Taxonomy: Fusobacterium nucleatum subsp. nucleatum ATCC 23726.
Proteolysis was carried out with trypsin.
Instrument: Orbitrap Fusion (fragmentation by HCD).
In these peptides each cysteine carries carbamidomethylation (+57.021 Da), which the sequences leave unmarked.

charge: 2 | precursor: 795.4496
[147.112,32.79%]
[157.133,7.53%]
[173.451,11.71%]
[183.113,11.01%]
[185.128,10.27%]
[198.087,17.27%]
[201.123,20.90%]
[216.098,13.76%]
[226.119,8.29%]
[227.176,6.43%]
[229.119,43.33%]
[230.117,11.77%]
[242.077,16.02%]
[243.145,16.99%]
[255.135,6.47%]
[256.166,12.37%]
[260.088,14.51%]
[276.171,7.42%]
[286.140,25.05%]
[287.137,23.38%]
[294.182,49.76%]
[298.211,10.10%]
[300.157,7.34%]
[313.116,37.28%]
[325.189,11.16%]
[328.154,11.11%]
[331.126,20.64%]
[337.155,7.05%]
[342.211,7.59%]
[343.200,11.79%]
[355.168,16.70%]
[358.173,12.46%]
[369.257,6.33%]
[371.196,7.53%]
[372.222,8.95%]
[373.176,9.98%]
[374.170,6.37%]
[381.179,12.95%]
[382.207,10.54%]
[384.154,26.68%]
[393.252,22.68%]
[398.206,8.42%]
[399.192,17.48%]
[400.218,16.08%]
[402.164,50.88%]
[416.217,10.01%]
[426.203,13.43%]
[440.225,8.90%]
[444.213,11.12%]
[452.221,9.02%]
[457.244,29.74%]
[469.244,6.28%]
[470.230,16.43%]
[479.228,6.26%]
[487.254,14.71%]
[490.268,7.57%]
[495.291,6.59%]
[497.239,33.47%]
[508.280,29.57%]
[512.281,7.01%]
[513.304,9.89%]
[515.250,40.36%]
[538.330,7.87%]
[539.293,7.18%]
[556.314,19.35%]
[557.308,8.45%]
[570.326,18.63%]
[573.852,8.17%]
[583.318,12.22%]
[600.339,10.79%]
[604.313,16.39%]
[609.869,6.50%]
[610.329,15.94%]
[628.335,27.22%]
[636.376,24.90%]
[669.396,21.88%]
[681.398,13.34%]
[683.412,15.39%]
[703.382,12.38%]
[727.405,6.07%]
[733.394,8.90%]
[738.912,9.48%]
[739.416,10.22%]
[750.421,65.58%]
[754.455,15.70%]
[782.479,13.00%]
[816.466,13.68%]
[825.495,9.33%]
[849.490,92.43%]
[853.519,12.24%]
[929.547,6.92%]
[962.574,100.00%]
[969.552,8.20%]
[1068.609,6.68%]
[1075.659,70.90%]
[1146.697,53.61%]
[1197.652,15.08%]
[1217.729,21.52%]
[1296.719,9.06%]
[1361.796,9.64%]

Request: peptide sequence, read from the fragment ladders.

The neutral mass calculated from the precursor m/z 795.4496 and charge 2+ is 1588.885 Da.

Beginning at water plus a proton (19.018), read the y ions from the C-terminus:
y1 147.112: +128.094 = K
y2 294.182: +147.070 = F
y3 393.252: +99.070 = V
y4 508.280: +115.028 = D
y5 636.376: +128.096 = K
y6 750.421: +114.045 = N
y7 849.490: +99.069 = V
y8 962.574: +113.084 = L/I
y9 1075.659: +113.085 = L/I
y10 1146.697: +71.038 = A
y11 1217.729: +71.032 = A
y13 1361.796: +144.067 = maybe G + S; order not shown
Difference between MH+ and the last y ion: 228.10 = maybe D + L/I, or E + V, or M + P, or N + N; order not shown

b series | from N-terminus | start H+ (1.007):
b2 229.119: +228.112 = maybe D + L/I, or E + V, or M + P; order not shown
b3 286.140: +57.021 = G
b4 373.176: +87.036 = S
b5 444.213: +71.037 = A
b6 515.250: +71.037 = A
b7 628.335: +113.085 = L/I
b? 1197.652: +569.317 = residues left unassigned
b? 1296.719: +99.067 = V
What is left from the last b ion to MH+ less water: 275.16 = maybe F + K; order not shown

Combined: [gap 228.112]GSAALLVNKDVFK. These steps give only the mass of each gap. Each L may be isoleucine.

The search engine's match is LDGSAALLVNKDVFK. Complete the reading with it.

The gap of 228.112 is LD, calculated 228.111.
Peptide mass: 1588.882 Da (calculated).

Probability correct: 99%
Explained peaks:
| m/z | ion |
|---|---|
| 147.112 | y1 |
| 157.133 | internal AL-28 |
| 185.128 | internal AL |
| 198.087 | internal GSA-18 |
| 201.123 | a2 |
| 216.098 | internal GSA |
| 227.176 | internal LL |
| 229.119 | b2 |
| 230.117 | internal SAA |
| 242.077 | internal DGS-18 |
| 243.145 | internal NK |
| 256.166 | internal AAL |
| 260.088 | internal DGS |
| 276.171 | y2-18 |
| 286.140 | b3 |
| 287.137 | internal GSAA |
| 294.182 | y2 |
| 331.126 | internal DGSA |
| 343.200 | internal KDV |
| 358.173 | internal NKD |
| 373.176 | b4 |
| 393.252 | y3 |
| 416.217 | a5 |
| 426.203 | b5-18 |
| 444.213 | b5 |
| 457.244 | internal VNKD |
| 487.254 | a6 |
| 490.268 | y4-18 |
| 497.239 | b6-18 |
| 508.280 | y4 |
| 515.250 | b6 |
| 538.330 | y9^2 |
| 573.852 | y10^2 |
| 600.339 | a7 |
| 610.329 | b7-18 |
| 628.335 | b7 |
| 636.376 | y5 |
| 681.398 | y13^2 |
| 733.394 | y6-17 |
| 738.912 | y14^2 |
| 739.416 | y14^2+i |
| 750.421 | y6 |
| 849.490 | y7 |
| 962.574 | y8 |
| 1075.659 | y9 |
| 1146.697 | y10 |
| 1197.652 | b12 |
| 1217.729 | y11 |
| 1296.719 | b13 |
| 1361.796 | y13 |